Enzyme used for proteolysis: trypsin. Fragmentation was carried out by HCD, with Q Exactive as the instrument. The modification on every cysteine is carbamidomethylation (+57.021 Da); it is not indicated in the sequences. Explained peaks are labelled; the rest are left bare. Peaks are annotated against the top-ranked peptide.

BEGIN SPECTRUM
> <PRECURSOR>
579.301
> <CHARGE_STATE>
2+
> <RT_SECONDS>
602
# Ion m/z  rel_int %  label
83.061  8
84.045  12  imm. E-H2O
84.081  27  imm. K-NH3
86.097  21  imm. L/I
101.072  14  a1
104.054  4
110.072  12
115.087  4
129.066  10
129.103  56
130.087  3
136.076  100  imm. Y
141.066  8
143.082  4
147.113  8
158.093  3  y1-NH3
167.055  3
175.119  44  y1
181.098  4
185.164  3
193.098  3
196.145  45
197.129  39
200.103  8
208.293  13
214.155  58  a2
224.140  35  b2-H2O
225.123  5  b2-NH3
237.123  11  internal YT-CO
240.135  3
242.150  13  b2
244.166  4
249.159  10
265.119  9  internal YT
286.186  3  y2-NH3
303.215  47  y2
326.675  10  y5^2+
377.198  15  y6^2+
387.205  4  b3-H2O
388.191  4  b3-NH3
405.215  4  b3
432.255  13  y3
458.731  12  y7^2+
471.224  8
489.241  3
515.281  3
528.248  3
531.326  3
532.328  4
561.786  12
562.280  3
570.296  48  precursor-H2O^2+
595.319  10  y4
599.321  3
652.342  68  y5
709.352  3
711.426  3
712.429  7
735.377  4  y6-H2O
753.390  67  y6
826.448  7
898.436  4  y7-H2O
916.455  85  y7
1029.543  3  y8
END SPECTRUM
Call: QLYTGYEKR
Reliability: firm, 99%
Alternative assignments: -
Intensity explained: 71% | Bonds covered: 8 of 8 | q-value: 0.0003 | Neutral mass: 1156.587 Da | Order not shown by the fragments: none